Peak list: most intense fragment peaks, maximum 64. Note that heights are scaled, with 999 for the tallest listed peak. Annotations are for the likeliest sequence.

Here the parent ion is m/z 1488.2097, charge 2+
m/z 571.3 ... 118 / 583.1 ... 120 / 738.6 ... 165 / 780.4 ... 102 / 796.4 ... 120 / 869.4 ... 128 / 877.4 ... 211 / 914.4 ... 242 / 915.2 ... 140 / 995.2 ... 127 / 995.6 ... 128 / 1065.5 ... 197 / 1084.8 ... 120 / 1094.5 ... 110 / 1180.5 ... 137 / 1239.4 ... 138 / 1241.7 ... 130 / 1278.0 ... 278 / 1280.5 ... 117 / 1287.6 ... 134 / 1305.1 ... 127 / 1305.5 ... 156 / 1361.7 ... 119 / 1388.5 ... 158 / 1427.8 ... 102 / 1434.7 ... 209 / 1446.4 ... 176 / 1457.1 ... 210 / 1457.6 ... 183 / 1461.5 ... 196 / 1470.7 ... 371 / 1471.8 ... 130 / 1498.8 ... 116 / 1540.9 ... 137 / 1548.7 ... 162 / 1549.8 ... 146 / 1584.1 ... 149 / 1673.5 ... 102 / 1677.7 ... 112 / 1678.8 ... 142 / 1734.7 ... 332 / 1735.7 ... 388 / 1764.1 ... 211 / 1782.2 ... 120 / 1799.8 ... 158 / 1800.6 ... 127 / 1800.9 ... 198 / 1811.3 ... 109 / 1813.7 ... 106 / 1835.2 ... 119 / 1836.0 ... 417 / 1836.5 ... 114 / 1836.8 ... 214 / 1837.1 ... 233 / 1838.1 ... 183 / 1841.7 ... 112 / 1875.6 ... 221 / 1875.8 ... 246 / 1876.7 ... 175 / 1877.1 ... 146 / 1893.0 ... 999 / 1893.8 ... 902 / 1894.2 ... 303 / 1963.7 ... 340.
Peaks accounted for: y8 914.4, y13 1548.7, y14 1677.7, y15 1734.7, y16 1836.0, y17 1893.0, b9 869.4, b13 1241.7, b15 1427.8, b18 1799.8, y9-H2O 995.6, y11-NH3 1287.6, y17-NH3 1875.8, b8-H2O 780.4, b11-H2O 1065.5, y8 M+1 915.2, y13 M+1 1549.8, y14 M+1 1678.8, y15 M+1 1735.7, y17-NH3 M+1 1876.7, y17 M+1 1893.8
Ranking: {"GETQAIVVATLGTGEDEQYVDSLTGMYK": "probable"}
Elemental formula: C128H203N31O48S; Mass error: -2.3 ppm; Cleavages seen: 8 of 27; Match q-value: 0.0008; Stretches of unproven order: G1-A9, T10-L11, D16-Q18, Y19-V20, D21-K28

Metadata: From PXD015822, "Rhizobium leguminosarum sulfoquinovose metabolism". Sampled organism(s): Rhizobium cf. leguminosarum. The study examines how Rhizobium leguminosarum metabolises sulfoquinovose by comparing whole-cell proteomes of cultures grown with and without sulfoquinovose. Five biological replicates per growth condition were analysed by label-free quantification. Recorded for this sample: material: whole cell lysate; treatment: sulfoquinovose. Protease for the digest: trypsin. Fragmentation by CID; spectra measured on LTQ Orbitrap Elite. Fragment tolerance: 0.5 m/z.